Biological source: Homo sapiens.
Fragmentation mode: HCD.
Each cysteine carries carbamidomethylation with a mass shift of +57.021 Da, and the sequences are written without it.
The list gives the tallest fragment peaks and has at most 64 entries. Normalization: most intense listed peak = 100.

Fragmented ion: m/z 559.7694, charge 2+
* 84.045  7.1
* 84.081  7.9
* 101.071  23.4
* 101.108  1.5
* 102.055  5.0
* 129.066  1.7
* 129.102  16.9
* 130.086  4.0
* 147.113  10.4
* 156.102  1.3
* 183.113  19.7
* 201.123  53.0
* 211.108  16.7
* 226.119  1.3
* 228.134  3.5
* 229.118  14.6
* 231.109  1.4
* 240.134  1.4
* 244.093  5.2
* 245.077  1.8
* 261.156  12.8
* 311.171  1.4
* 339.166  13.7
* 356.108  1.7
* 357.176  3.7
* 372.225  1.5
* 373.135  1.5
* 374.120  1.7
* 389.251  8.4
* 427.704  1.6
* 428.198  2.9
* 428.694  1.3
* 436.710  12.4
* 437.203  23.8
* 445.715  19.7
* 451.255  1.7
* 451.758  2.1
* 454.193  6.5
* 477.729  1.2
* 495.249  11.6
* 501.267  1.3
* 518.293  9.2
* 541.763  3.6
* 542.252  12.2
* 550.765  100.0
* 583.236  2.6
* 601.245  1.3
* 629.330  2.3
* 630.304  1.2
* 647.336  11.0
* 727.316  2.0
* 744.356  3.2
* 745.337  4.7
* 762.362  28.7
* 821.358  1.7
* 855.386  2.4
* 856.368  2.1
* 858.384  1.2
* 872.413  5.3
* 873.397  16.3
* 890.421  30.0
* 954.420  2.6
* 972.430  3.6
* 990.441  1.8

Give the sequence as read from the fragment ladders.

The precursor's neutral mass is 1117.524 Da, given m/z 559.7694 and charge 2+.

y ions: C-terminus first, starting mass water plus a proton (19.018):
y1 147.113: +128.095 = K
y2 261.156: +114.043 = N
y3 389.251: +128.095 = K
y4 518.293: +129.042 = E
y5 647.336: +129.043 = E
y6 762.362: +115.026 = D
y7 890.421: +128.059 = Q
Remaining mass between the last y ion and MH+: 228.11 = perhaps D + L/I, or E + V, or M + P (order unknown)

We read the b series from the N-terminus, starting from a proton (1.007):
b2 229.118: +228.111 = perhaps D + L/I, or E + V, or M + P (order unknown)
b3 357.176: +128.058 = Q
b5 601.245: +244.069 = perhaps D + E, or M(+15.99) + P (order unknown)
b7 858.384: +257.139 = perhaps E + K, or R + T (order unknown)
b8 972.430: +114.046 = N
Delta mass, final b ion to full peptide (MH+ minus water): 128.09 = K

Putting the steps together: <228.111>QDEEKNK. This is not a full sequence.

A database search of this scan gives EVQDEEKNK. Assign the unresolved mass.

228.111 Da is EV, whose residues add up to 228.111.
The whole peptide comes to 1117.525 Da, against 1117.524 measured.

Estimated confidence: very strong
What each peak is: immonium E-H2O (84.045) | immonium K-NH3 (84.081) | immonium Q (101.071) | immonium K (101.108) | a_1 (102.055) | y_1-H2O (129.102) | y_1-NH3 (130.086) | y_1 (147.113) | a_2 (201.123) | b_2-H2O (211.108) | int VQ (228.134) | b_2 (229.118) | int QD (244.093) | int DE (245.077) | y_2 (261.156) | b_3-H2O (339.166) | int DEE-H2O (356.108) | b_3 (357.176) | y_3-NH3 (372.225) | int QDE (373.135) | int DEE (374.120) | y_3 (389.251) | y_7-H2O++ (436.710) | y_7-NH3++ (437.203) | y_7++ (445.715) | b_4-H2O (454.193) | y_8++ (495.249) | y_4-NH3 (501.267) | y_4 (518.293) | parent-H2O++ (550.765) | b_5-H2O (583.236) | b_5 (601.245) | y_5-H2O (629.330) | y_5-NH3 (630.304) | y_5 (647.336) | y_6-H2O (744.356) | y_6-NH3 (745.337) | y_6 (762.362) | b_7 (858.384) | y_7-H2O (872.413) | y_7-NH3 (873.397) | y_7 (890.421) | b_8-H2O (954.420) | b_8 (972.430)